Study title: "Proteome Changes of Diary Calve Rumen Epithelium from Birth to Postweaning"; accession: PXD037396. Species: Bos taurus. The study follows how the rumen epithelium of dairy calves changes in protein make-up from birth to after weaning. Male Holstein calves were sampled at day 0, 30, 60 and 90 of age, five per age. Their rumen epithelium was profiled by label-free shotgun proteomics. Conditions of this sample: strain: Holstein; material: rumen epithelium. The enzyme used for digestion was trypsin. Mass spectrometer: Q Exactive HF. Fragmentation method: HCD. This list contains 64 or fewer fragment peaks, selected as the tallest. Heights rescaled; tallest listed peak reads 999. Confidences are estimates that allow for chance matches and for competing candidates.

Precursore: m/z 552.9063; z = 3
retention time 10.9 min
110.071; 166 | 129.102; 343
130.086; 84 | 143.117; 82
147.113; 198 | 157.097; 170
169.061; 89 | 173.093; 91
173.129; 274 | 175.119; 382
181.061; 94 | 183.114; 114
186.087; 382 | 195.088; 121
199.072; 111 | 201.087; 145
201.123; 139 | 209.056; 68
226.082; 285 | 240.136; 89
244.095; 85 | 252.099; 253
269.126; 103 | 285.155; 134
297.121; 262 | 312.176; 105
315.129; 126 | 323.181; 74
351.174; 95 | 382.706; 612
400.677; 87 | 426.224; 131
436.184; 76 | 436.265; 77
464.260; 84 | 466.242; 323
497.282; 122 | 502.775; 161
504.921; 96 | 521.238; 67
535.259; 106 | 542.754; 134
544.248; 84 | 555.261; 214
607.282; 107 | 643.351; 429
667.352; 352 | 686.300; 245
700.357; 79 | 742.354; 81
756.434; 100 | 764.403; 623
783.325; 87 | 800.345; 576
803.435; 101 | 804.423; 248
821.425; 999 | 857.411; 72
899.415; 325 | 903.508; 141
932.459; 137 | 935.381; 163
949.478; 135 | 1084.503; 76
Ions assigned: 175.12 [y1 +R], 312.18 [y2 +H], 426.22 [y3 +N], 555.26 [y4 +E], 686.30 [y5 +M], 800.35 [y6 +N], 400.68 [y6^2], 899.42 [y7 +V], 1084.50 [y9 +GQ], 542.75 [y9^2], 607.28 [y10^2 +E], 244.10 [b2 +EN], 315.13 [b3 +A], 269.13 [y4-H2O^2], 783.33 [y6-NH3], 226.08 [b2-H2O], 297.12 [b3-H2O], 285.16 [int. GQV], 110.07 [imm(H)]
Likeliest peptide: ENAEEGQVNMENHR 99%
Modifications: none
Monoisotopic mass: 1655.6958 Da
Explained intensity: 30%
Organism: Bos taurus
Order not shown by the fragments: E1-N2, G6-Q7